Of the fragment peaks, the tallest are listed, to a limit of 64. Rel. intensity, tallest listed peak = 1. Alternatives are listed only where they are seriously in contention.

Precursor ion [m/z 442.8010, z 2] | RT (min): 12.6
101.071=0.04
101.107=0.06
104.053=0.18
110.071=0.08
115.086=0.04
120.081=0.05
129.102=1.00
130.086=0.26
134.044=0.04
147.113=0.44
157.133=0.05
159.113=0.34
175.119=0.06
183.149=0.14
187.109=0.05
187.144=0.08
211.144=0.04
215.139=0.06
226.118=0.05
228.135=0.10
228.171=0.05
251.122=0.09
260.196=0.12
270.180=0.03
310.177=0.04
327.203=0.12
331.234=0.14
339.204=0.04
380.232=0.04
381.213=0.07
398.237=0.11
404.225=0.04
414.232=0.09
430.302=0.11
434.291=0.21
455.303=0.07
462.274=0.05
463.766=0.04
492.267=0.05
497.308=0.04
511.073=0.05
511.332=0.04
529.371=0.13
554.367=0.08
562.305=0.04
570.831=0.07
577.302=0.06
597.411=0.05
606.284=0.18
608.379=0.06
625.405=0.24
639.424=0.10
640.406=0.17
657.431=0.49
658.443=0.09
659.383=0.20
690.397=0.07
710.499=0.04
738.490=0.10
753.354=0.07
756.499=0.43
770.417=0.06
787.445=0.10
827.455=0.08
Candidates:
  KVQVVALK | 99%
PTMs: none; Theoretical neutral mass: 883.5855 Da; Mass error: +2.2 ppm; Bonds covered: 7 of 7; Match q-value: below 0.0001; Species: Akkermansia muciniphila
Matched peaks:
  101.07 Imm-Q
  101.11 a1
  129.10 y1-H2O
  130.09 y1-NH3
  147.11 y1
  211.14 b2-NH3
  228.14 int(VQ)
  228.17 b2
  260.20 y2
  270.18 int(VVA)
  327.20 int(VQV)
  331.23 y3
  339.20 b3-NH3
  398.24 int(QVVA)
  430.30 y4
  434.29 p-NH3 2+
  455.30 b4
  529.37 y5
  554.37 b5
  597.41 a6
  608.38 b6-NH3
  625.41 b6
  640.41 y6-NH3
  657.43 y6
  738.49 b7
  756.50 y7

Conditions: In terms of species, the sample is from Akkermansia muciniphila ATCC BAA-835. The sample: strain: MucT (ATCC BAA-835); material: cells; medium: basal medium; treatment: vehicle control; time: 21 h. The proteins were cleaved with trypsin. Spectra from Orbitrap Exploris 480, fragmentation method HCD.